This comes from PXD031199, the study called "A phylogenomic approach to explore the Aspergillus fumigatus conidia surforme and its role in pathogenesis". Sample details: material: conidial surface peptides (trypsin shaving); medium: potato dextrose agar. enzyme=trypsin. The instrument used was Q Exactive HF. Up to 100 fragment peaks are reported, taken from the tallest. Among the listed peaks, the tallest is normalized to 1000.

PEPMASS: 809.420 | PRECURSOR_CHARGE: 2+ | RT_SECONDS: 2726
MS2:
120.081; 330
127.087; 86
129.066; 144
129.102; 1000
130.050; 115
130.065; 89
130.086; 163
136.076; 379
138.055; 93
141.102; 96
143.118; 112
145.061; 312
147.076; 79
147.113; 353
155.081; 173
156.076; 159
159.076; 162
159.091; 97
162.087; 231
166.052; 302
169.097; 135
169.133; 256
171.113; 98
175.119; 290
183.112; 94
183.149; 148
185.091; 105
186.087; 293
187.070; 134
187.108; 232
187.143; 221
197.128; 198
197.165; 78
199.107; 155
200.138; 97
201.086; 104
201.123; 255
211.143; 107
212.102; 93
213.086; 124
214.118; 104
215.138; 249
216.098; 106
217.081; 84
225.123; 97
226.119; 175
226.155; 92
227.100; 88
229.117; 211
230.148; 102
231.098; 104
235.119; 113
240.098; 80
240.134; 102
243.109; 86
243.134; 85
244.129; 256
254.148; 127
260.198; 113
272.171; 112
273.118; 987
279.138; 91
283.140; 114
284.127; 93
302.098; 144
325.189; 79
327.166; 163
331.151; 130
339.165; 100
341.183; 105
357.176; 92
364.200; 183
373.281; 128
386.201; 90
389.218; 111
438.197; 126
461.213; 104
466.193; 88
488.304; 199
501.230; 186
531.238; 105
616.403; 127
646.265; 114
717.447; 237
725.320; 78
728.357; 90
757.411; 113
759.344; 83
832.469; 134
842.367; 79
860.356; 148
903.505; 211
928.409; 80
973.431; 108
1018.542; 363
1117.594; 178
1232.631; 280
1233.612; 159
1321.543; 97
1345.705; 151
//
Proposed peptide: SGQLDVDADTKDLLK
ID confidence: 99%
Mods: none
Calculated monoisotopic mass: 1616.8257 Da
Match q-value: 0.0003
Measured neutral mass: 1616.825 Da
Peak identities:
* 129.102 = y1-H2O
* 130.086 = y1-NH3
* 145.061 = b2
* 147.113 = y1
* 260.198 = y2
* 273.118 = b3
* 302.098 = int. DAD
* 357.176 = int. QLD
* 373.281 = y3
* 386.201 = b4
* 488.304 = y4
* 501.230 = b5
* 616.403 = y5
* 717.447 = y6
* 832.469 = y7
* 903.505 = y8
* 1018.542 = y9
* 1117.594 = y10
* 1232.631 = y11
* 1345.705 = y12